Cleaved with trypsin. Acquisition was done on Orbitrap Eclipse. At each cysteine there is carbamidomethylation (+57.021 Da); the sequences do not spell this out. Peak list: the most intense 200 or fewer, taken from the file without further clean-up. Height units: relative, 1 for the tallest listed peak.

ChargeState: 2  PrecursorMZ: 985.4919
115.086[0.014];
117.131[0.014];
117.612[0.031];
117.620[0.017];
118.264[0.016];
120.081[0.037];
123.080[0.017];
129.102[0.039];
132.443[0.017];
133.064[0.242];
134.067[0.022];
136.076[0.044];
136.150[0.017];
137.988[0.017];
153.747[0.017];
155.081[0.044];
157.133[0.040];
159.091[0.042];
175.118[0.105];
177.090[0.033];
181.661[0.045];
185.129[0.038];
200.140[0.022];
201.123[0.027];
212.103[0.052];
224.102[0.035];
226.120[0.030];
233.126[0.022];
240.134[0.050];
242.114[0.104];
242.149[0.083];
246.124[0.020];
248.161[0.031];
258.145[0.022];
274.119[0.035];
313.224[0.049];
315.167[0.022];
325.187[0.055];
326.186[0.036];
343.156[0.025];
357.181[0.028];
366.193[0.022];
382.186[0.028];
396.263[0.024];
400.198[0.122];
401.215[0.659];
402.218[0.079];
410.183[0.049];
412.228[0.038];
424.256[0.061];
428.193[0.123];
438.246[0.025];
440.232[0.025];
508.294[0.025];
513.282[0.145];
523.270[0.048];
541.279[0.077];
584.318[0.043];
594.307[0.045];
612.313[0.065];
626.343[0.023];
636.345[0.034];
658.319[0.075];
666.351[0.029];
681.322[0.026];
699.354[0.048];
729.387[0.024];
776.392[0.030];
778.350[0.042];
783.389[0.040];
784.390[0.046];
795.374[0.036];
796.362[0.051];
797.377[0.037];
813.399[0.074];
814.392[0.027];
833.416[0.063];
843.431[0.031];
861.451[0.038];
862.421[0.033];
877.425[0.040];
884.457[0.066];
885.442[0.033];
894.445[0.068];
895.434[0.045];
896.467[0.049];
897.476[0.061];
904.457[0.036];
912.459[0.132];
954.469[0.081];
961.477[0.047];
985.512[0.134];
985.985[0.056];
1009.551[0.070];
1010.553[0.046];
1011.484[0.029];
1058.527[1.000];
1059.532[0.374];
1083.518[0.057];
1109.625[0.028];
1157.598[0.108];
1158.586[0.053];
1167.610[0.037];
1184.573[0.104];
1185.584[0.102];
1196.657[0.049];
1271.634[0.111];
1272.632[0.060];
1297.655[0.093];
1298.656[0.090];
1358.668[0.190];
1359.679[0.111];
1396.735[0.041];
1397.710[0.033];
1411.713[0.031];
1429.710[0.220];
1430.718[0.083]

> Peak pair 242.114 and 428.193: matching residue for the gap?
That is a gap of 186.079, so it matches tryptophan (W) (residue mass 186.079).

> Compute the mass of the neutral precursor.
With 1.00728 as the proton mass, (m/z − 1.00728) × 2 = 1968.969 Da.

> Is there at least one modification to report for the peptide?
None to report.

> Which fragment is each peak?
175.118 = y1 +R, 401.215 = y3 +PE, 776.392 = y6 +FLD, 833.416 = y7 +G, 904.457 = y8 +A, 961.477 = y9 +G, 1058.527 = y10 +P, 1157.598 = y11 +V, 1271.634 = y12 +N, 1358.668 = y13 +S, 1429.710 = y14 +A, 155.081 = b2 +PG, 242.114 = b3 +S, 428.193 = b4 +W, 541.279 = b5 +L, 612.313 = b6 +A, 699.354 = b7 +S, 813.399 = b8 +N, 912.459 = b9 +V, 1411.713 = y14-H2O, 224.102 = b3-H2O, 410.183 = b4-H2O, 523.270 = b5-H2O, 594.307 = b6-H2O, 795.374 = b8-H2O, 796.362 = b8-NH3, 894.445 = b9-H2O, 895.434 = b9-NH3, 400.198 = a4, 513.282 = a5, 584.318 = a6, 157.133 = int. LA-CO, 185.129 = int. LA, 226.120 = int. PGA, 246.124 = int. SW-CO, 274.119 = int. SW, 325.187 = int. VPGA, 120.081 = F immonium, 159.091 = W immonium, 402.218 = y3 13C, 1059.532 = y10 13C, 1272.632 = y12 13C, 1359.679 = y13 13C, 1430.718 = y14 13C

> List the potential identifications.
- PGSWLASNVPGAGFLDPER [99%]

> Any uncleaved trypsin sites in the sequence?
Missed sites: 0.

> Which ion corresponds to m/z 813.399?
m/z 813.399 = b8; the first 8 residues (PGSWLASN), charge 1+.

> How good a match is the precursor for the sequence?
Calc. m/z 985.4920, error -0.1 ppm.